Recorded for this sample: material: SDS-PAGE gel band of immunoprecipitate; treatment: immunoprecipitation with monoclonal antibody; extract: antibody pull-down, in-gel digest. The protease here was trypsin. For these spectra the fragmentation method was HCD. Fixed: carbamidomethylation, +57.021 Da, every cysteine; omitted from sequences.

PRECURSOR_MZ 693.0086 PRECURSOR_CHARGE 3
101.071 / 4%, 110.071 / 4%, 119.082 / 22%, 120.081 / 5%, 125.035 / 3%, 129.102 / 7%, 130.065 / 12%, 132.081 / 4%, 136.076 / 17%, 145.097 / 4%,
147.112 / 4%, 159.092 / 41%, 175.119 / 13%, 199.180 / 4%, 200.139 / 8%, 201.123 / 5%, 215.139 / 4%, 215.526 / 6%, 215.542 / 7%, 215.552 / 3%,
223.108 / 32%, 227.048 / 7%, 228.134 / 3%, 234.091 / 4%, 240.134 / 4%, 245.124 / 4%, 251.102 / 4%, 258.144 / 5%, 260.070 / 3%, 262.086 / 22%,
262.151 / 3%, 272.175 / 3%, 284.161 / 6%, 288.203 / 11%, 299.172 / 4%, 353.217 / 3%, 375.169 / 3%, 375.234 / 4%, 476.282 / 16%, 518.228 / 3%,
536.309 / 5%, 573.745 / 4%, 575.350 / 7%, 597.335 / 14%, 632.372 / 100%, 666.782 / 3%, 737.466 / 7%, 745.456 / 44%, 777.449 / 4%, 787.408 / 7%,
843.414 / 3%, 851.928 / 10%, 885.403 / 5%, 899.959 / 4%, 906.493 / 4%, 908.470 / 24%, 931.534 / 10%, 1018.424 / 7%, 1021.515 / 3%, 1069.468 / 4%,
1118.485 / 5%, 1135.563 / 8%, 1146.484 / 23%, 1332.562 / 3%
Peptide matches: {"TCLEERDNQWLGVTLSR": 0.99}
Modifications: only the fixed ones; Theoretical neutral mass: 2076.0058 Da; Precursor mass error: -0.9 ppm; Explained intensity: 61%; Backbone bonds with an ion: 12 of 16; From protein: Integrin alpha-4 (ITGA4, P13612); Protein's organism: Homo sapiens; Stretches of unproven order: T1-C2, E5-N8
Interpreted peaks:
101.07: immonium Q
159.09: immonium W
175.12: y1
201.12: int. VT
215.14: int. TL
234.09: a2
240.13: int. GVT-H2O
245.12: y2-NH3
258.14: int. GVT
262.09: b2
262.15: y2
375.17: b3
375.23: y3
476.28: y4
573.75: b9++
575.35: y5
632.37: y6
666.78: b10++
745.46: y7
787.41: y13++
843.41: y14-NH3++
851.93: y14++
899.96: y15-NH3++
908.47: y15++
931.53: y8
1018.42: b8
1118.49: a9
1146.48: b9
1332.56: b10